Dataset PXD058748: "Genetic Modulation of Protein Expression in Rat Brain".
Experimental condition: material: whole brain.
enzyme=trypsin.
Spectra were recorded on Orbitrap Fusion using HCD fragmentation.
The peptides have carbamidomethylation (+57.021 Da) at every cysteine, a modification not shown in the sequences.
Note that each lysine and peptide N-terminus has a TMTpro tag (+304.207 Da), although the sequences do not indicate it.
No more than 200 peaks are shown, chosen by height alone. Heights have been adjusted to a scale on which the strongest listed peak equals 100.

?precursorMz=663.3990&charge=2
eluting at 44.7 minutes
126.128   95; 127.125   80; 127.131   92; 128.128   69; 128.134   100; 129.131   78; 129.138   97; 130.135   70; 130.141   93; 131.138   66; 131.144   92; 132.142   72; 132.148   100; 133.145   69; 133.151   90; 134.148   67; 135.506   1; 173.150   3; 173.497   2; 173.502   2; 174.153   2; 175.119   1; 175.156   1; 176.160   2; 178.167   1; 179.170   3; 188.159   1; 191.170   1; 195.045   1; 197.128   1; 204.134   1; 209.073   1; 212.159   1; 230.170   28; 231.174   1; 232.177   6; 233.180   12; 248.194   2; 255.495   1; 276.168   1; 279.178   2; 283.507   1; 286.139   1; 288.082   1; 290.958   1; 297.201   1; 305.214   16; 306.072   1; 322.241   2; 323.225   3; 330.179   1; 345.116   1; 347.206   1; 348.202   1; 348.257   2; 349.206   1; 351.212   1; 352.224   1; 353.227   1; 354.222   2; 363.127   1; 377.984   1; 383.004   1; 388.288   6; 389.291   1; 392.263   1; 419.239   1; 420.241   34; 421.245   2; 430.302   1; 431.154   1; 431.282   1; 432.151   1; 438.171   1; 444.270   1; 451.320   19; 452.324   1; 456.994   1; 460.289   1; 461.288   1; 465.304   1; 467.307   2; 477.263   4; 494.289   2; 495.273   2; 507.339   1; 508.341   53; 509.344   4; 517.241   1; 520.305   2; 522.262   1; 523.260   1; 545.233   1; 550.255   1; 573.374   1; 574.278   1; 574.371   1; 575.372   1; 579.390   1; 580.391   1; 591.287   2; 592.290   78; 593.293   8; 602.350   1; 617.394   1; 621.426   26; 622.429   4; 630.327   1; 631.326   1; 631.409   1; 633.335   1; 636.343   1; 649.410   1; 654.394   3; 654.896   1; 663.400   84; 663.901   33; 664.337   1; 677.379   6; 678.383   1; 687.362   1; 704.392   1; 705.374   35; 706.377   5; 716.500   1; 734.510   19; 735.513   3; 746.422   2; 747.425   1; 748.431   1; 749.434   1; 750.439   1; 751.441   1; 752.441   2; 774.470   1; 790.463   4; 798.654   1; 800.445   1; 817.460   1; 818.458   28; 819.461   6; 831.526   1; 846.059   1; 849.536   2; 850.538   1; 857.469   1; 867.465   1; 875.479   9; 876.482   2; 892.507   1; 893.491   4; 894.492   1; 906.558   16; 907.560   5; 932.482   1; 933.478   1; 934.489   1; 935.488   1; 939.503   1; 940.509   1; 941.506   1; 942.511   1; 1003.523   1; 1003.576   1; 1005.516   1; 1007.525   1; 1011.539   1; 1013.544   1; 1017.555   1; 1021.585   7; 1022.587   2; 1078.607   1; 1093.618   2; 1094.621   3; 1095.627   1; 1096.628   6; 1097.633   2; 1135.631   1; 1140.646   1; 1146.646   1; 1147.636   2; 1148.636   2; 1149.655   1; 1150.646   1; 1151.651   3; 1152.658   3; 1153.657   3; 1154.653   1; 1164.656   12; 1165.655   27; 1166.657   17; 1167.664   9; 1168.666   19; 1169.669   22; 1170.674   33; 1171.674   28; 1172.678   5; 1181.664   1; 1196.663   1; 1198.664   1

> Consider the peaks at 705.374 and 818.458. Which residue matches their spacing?
The interval measures 113.084 and matches leucine or isoleucine (L/I), residue mass 113.084.

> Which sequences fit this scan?
DGDILGK
Estimated confidence: very high

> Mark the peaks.
tag reporter = 128.134, tag reporter = 132.148, tag reporter = 129.138, tag reporter = 126.128, tag reporter = 130.141, tag reporter = 131.144, tag reporter = 127.131, tag reporter = 133.151, parent(2+) = 663.400, tag reporter = 127.125, tag reporter = 129.131, b3 = 592.290, tag reporter = 132.142, tag reporter = 130.135, tag reporter = 128.128, tag reporter = 133.145, tag reporter = 134.148, tag reporter = 131.138, y2 = 508.341, b4 = 705.374, b1 = 420.241, parent(2+) isotope = 663.901, b5 = 818.458, y3 = 621.426, y1 = 451.320, y4 = 734.510, intact tag = 305.214, y6 = 906.558, b6 = 875.479, b3 isotope = 593.293, b5 isotope = 819.461, a4 = 677.379, y6 isotope = 907.560, b4 isotope = 706.377, a5 = 790.463, y3 isotope = 622.429, y2 isotope = 509.344, b2 = 477.263, y4 isotope = 735.513, parent-18(2+) = 654.394, b1 isotope = 421.245, b6 isotope = 876.482, y5 = 849.536, y1 isotope = 452.324, a4 isotope = 678.383, b6-18 = 857.469, y5 isotope = 850.538, parent-18(2+) isotope = 654.896, int GDI = 286.139, b5-18 = 800.445, b4-18 = 687.362, y5-18 = 831.526, y4-18 = 716.500, b3-18 = 574.278

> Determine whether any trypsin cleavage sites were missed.
None were missed.

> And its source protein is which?
10 kDa heat shock protein, mitochondrial (Hspe1, P26772), residues 93 to 99 (shared; other genes: 1).